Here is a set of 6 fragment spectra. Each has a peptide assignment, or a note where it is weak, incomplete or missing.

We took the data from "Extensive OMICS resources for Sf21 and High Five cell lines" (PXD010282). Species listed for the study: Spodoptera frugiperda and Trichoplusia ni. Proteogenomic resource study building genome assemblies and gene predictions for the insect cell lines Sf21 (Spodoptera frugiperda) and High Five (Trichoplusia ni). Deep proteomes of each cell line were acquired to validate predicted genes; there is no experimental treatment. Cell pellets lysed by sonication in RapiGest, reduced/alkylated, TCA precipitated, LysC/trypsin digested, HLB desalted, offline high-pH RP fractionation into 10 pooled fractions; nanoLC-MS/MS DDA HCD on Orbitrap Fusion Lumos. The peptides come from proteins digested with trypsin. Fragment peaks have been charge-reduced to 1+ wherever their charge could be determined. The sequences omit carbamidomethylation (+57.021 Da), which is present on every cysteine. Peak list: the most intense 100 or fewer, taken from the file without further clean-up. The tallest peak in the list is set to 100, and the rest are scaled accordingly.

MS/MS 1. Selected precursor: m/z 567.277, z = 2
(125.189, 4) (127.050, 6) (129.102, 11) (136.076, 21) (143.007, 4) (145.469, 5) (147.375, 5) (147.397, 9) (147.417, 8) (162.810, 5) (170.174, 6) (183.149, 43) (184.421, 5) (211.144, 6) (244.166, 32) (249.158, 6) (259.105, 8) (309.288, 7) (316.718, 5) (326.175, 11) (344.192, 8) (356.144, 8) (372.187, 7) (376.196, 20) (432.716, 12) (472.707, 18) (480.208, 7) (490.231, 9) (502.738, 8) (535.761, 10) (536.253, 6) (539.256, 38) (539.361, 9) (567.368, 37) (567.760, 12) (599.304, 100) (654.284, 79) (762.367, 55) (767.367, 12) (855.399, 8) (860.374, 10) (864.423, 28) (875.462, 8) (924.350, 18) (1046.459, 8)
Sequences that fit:
1. GSNLYPEEPK - 90%
PTMs: none | Calculated monoisotopic mass: 1132.5401 Da | Observed mass: 1132.539 Da
Ion assignments:
599.304  y5
762.367  y6
244.166  y2
136.076  Imm-Y
129.102  y1-H2O
356.144  internal-PEE
344.192  a4
259.105  b3
372.187  b4
127.050  b2-H2O

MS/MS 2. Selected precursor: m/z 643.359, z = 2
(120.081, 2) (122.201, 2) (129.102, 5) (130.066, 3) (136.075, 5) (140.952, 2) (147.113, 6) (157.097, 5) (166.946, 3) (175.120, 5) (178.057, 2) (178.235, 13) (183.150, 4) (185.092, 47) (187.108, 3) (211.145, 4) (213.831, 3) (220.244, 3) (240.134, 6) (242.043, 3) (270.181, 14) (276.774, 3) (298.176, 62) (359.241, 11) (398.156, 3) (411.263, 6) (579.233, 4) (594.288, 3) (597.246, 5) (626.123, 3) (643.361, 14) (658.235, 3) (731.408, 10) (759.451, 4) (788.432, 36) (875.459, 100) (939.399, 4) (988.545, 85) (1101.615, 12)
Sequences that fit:
1. SPIKEPSVTTAR - 75%
Observed mass: 1284.703 Da
Ion assignments:
988.545  y9
298.176  b3
185.092  b2
643.361  precursor++
270.181  a3
1101.615  y10
731.408  y7
157.097  a2
175.120  y1
183.150  internal-PI-CO
211.145  internal-PI
187.108  internal-SV

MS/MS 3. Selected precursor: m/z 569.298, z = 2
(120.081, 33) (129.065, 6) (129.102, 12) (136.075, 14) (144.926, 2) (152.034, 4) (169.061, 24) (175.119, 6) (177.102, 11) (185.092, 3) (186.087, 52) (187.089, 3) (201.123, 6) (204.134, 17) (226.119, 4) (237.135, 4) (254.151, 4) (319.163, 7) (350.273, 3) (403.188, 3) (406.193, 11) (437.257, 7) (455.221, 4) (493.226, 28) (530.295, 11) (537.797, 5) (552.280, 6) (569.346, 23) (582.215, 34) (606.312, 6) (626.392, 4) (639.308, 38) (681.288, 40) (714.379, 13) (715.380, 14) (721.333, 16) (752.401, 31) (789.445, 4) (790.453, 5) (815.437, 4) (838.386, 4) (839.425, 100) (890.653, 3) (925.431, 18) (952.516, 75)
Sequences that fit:
1. GQLSISDVYR - 99%
PTMs: none | Calculated monoisotopic mass: 1136.5826 Da | Observed mass: 1136.581 Da
Ion assignments:
839.425  y7
952.516  y8
186.087  b2
639.308  y5
752.401  y6
169.061  b2-NH3
136.075  Imm-Y
437.257  y3
175.119  y1
201.123  internal-LS
552.280  y4
187.089  b2 isotope

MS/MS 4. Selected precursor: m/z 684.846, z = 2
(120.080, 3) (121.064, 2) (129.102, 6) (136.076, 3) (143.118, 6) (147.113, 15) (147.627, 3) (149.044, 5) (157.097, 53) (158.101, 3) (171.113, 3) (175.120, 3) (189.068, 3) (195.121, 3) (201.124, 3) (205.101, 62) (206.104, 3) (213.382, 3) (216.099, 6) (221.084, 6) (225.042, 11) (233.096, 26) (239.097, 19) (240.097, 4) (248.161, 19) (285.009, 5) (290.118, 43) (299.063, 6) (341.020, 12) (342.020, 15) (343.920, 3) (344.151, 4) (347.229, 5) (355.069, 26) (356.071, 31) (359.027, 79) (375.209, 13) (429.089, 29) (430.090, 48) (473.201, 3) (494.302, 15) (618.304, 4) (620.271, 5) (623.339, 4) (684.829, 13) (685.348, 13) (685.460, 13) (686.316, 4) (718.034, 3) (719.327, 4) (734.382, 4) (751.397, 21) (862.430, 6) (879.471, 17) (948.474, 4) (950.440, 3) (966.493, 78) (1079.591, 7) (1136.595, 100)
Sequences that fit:
1. TMGLSQQEFVTK - 99%
PTMs: none | Calculated monoisotopic mass: 1367.6755 Da | Observed mass: 1367.677 Da
Ion assignments:
1136.595  y10
966.493  y8
205.101  a2
290.118  b3
233.096  b2
751.397  y6
248.161  y2
879.471  y7
494.302  y4
147.113  y1
1079.591  y9
143.118  internal-GL-CO
129.102  y1-H2O
216.099  internal-SQ
862.430  y7-NH3
347.229  y3
734.382  y6-NH3
948.474  y8-H2O
618.304  b6
623.339  y5
473.201  internal-SQQE
206.104  a2 isotope
189.068  internal-MG
201.124  internal-LS
171.113  internal-GL
120.080  Imm-F

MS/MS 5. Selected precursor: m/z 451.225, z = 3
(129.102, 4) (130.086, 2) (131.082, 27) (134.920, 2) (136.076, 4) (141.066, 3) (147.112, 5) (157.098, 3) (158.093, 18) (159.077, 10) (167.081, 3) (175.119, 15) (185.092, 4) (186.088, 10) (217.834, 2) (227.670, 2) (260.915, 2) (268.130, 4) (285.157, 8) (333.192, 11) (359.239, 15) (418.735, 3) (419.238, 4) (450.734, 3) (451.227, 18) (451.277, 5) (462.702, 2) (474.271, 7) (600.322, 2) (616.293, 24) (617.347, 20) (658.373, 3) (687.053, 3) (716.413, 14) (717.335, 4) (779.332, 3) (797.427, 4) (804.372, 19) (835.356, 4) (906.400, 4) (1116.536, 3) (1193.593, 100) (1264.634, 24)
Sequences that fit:
1. SAGYRDEVDALR - 99%
PTMs: none | Calculated monoisotopic mass: 1350.6528 Da | Observed mass: 1350.653 Da
Ion assignments:
1193.593  y10
131.082  a2
1264.634  y11
158.093  y1-NH3
451.227  precursor+++
175.119  y1
359.239  y3
159.077  b2
474.271  y4
136.076  Imm-Y
268.130  b5++
779.332  b7
141.066  b2-H2O

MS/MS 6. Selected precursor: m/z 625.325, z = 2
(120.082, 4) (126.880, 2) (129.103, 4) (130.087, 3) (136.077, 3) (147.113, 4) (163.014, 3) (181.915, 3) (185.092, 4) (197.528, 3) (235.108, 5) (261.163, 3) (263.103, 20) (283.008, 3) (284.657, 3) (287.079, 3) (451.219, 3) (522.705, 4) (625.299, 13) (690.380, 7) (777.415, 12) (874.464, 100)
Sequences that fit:
1. FDIPSTSANVAK - 90%
PTMs: none | Calculated monoisotopic mass: 1248.6350 Da | Observed mass: 1248.635 Da
Ion assignments:
874.464  y9
263.103  b2
777.415  y8
690.380  y7
235.108  a2
185.092  internal-PS
129.103  y1-H2O
120.082  Imm-F
147.113  y1
130.087  y1-NH3